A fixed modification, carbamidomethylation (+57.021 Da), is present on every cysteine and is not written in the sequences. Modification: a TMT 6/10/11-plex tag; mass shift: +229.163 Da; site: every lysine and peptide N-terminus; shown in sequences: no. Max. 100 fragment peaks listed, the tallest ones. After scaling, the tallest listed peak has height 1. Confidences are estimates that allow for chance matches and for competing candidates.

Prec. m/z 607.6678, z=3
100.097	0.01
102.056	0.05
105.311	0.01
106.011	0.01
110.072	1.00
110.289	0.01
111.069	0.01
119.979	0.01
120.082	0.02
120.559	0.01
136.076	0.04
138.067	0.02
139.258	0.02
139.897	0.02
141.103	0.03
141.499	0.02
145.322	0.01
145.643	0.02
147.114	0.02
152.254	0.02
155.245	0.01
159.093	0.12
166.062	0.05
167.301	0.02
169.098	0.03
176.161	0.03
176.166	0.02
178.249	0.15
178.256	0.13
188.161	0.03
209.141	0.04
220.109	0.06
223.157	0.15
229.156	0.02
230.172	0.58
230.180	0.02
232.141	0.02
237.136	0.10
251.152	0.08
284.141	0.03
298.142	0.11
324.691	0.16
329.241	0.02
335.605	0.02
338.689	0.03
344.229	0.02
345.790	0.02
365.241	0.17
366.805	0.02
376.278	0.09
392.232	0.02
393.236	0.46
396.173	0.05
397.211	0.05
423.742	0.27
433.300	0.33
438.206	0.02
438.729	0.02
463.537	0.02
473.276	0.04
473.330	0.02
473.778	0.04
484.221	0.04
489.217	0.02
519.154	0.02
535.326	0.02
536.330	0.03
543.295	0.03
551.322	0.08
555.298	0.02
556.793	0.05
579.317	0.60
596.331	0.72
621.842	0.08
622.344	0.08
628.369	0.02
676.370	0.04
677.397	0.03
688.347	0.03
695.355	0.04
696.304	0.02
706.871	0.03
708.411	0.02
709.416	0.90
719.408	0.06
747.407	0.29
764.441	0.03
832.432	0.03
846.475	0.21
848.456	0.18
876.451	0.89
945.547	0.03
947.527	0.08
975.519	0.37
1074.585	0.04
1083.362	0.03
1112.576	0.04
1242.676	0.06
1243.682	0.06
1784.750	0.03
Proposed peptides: {"YWPAEVHLM(diox)GK": 0.90}
Modified residues: dioxidation on M9 | Chemical formula: C79[13C]8H131N17[15N]2O21S | Calculated mass: 1819.9697 Da | Mass error: +6.5 ppm | Backbone bonds with an ion: 10 of 10 | Measured neutral mass: 1819.982 Da | Order not fixed by the main ion series: none
Ion assignments:
102.056	immonium E
110.072	immonium H
136.076	immonium Y
141.103	PA-CO internal
159.093	immonium W
169.098	PA internal
209.141	VH-CO internal
223.157	HL-CO internal
230.172	tag ion
237.136	VH internal
251.152	HL internal
284.141	WP internal
298.142	PAE internal
365.241	a1
376.278	y1
393.236	b1
397.211	PAEV internal
423.742	y5++
433.300	y2
473.276	y6++
473.778	y6++ 13C
484.221	WPAE internal
551.322	a2
556.793	b7++
579.317	b2
596.331	y3
621.842	y9++
622.344	y9++ 13C
676.370	b3
709.416	y4
719.408	a4
747.407	b4
846.475	y5
848.456	a5
876.451	b5
945.547	y6
947.527	a6
975.519	b6
1074.585	y7
1112.576	b7
1242.676	y9
1243.682	y9 13C

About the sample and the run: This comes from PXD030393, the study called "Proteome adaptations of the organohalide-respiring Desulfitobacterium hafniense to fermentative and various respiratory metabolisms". The sample originates from Desulfitobacterium hafniense DCB-2. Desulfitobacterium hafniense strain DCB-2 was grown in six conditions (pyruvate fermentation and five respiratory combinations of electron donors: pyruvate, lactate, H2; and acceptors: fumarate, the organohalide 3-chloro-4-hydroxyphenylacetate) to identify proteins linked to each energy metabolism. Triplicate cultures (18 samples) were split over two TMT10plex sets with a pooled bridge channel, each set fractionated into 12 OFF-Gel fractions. The sample: strain: DCB-2; material: cells; extract: OFF-Gel peptide fraction; fraction: 09. Digestion was done with trypsin. Fragmentation by HCD; spectra measured on Orbitrap Fusion Lumos.